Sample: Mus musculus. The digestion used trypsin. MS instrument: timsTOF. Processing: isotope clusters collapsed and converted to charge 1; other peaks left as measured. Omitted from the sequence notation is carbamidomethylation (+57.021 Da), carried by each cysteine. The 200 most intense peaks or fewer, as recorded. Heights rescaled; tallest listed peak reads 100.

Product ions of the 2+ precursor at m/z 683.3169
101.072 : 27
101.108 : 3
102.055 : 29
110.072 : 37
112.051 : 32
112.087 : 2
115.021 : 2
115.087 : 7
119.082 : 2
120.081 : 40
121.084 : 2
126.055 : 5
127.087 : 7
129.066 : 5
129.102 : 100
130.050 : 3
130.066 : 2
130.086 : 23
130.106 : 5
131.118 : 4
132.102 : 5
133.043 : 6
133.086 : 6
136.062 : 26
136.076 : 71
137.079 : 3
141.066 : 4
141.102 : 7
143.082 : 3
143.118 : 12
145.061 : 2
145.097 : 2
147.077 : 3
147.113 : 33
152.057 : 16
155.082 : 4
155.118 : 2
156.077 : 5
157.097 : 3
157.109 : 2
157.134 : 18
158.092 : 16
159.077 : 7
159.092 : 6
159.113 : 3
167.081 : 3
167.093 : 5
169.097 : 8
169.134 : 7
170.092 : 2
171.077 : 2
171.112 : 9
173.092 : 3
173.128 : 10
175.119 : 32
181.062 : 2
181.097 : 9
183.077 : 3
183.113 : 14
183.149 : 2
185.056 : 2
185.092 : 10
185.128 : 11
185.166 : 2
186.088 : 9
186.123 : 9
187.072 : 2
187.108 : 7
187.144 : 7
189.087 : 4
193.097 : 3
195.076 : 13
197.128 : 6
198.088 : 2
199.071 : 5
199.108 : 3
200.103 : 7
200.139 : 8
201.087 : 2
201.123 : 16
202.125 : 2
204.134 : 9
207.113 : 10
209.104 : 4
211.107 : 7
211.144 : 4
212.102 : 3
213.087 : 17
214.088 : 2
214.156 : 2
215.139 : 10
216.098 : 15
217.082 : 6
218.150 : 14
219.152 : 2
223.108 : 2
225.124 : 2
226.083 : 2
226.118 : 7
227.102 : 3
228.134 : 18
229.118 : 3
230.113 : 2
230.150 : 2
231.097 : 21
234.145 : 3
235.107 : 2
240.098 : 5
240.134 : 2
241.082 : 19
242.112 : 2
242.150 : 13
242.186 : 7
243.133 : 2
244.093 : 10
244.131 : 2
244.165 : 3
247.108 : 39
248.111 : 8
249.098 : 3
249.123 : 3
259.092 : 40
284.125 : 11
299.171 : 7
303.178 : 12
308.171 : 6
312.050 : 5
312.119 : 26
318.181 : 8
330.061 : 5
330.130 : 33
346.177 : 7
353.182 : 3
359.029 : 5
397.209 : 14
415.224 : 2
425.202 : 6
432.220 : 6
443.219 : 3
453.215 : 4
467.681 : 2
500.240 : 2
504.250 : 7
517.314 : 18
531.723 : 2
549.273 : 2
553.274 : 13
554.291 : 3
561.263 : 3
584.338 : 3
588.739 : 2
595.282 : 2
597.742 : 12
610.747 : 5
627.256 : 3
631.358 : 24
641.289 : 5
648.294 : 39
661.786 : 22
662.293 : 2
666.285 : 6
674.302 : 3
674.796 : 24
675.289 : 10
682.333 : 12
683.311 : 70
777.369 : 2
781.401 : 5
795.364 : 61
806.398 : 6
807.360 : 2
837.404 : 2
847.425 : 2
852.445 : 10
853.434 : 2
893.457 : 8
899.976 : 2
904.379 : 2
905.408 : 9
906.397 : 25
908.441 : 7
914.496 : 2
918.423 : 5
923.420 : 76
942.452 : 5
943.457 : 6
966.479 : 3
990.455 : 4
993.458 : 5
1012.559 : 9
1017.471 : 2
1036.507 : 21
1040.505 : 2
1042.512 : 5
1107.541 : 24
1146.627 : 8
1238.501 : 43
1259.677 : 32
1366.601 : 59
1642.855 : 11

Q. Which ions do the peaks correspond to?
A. y1 +R at 175.12, y2 +Q at 303.18, y3 +E at 432.22, y4 +E at 561.26, y5 +S at 648.29, y6 +F at 795.36, y7 +Q at 923.42, y8 +I at 1036.51, y9 +A at 1107.54, b2 +EE at 259.09, b3 +A at 330.13, y1-H2O at 157.11, y1-NH3 at 158.09, y7-H2O at 905.41, y7-NH3 at 906.40, b2-H2O at 241.08, b3-H2O at 312.12, b4-H2O at 425.20, a1 at 102.06, a2 at 231.10, imm Q at 101.07, imm R-NH3 at 112.09, imm F at 120.08, imm F iso1 at 121.08

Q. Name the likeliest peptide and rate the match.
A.
  EEAIQFSEEQR (prob. 99%)